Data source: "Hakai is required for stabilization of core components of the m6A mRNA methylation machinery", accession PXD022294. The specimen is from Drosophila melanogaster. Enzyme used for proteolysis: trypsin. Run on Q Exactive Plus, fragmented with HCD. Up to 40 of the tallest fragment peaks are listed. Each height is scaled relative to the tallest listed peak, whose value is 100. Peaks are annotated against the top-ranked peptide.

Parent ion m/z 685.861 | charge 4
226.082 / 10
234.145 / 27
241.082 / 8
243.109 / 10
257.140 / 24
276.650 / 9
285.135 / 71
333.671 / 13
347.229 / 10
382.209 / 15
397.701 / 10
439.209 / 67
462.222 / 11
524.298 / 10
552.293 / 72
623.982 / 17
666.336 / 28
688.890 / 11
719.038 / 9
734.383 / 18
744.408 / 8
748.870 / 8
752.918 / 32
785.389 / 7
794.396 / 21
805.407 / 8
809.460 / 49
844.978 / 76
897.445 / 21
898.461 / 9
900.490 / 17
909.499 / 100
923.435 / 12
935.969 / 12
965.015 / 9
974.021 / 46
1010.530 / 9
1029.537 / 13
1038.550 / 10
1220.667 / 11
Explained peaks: 234.145 [y2 +SK], 347.229 [y3 +L], 734.383 [y6 +SNW], 897.445 [y7 +Y], 1010.530 [y8 +L], 1220.667 [y10 +PI], 688.890 [y11^2+ +R], 752.918 [y12^2+ +Q], 809.460 [y13^2+ +L], 844.978 [y14^2+ +A], 909.499 [y15^2+ +E], 974.021 [y16^2+ +E], 285.135 [b2 +HF], 439.209 [b4 +PG], 552.293 [b5 +I], 276.650 [b5^2+], 666.336 [b6 +N], 333.671 [b6^2+], 794.396 [b7 +Q], 397.701 [b7^2+], 923.435 [b8 +E], 462.222 [b8^2+], 744.408 [y12-NH3^2+], 900.490 [y15-H2O^2+], 965.015 [y16-H2O^2+], 1029.537 [y17-NH3^2+], 257.140 [a2], 524.298 [a5], 243.109 [internal NQ], 382.209 [internal PGIN]
What it could be:
1) HFPGINQEEALQRPILYSNWLSK, 99%
PTMs: none | Bond coverage: 16 of 22 | Observed mass: 2739.415 Da | Stretches of unproven order: H1-F2, P3-G4, P14-I15, S18-W20, S22-K23